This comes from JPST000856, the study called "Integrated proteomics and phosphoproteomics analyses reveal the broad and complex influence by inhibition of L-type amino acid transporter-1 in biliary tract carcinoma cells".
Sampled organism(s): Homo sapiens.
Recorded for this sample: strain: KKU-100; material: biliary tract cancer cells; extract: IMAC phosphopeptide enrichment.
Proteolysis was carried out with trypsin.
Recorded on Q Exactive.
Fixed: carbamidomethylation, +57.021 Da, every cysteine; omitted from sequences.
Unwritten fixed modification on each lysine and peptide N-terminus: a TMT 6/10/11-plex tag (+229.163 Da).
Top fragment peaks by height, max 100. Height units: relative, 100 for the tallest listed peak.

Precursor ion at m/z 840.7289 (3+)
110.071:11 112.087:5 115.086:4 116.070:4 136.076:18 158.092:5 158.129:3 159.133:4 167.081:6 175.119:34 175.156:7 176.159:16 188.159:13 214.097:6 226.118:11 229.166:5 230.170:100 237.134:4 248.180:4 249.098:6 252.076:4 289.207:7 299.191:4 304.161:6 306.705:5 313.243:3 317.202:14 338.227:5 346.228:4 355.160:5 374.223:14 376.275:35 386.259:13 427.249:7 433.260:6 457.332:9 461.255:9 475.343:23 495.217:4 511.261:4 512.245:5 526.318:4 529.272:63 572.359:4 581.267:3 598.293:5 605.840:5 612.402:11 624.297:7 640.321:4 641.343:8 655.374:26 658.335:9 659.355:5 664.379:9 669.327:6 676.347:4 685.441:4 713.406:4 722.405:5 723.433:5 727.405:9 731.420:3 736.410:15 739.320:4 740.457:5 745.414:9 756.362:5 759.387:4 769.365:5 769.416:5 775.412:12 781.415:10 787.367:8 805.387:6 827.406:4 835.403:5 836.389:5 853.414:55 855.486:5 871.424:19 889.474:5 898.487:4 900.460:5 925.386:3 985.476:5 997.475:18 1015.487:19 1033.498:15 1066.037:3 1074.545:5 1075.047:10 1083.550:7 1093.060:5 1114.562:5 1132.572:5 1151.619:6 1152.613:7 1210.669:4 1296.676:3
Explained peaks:
112.087 → imm R-NH3
158.092 → y1-NH3
175.119 → y1
230.170 → cleaved tag
289.207 → a1
304.161 → y2
317.202 → b1
346.228 → a2
355.160 → int PQE
374.223 → b2
433.260 → a3
461.255 → b3
511.261 → y4-H2O
512.245 → y4-NH3
529.272 → y4
572.359 → int DVK
598.293 → y5-H3PO4
605.840 → y9-H3PO4^2
655.374 → y10-H3PO4^2
658.335 → b5-H3PO4
669.327 → y6-H3PO4
685.441 → int LDVK
736.410 → b10-H3PO4^2
756.362 → y7-H3PO4
853.414 → y8-H3PO4
900.460 → b7-H3PO4
1015.487 → b8-H3PO4
1114.562 → b9-H3PO4
1210.669 → y9-H3PO4
Call: SGSS(ph)QELDVKPSAS(ph)PQER (0.95)
Elemental formula: C93[13C]8H170N26[15N]2O42P2
Mass error: -2.5 ppm
Cleavages seen: 6 of 17
Organism: Homo sapiens
Order not shown by the fragments: S4-S14, P15-Q16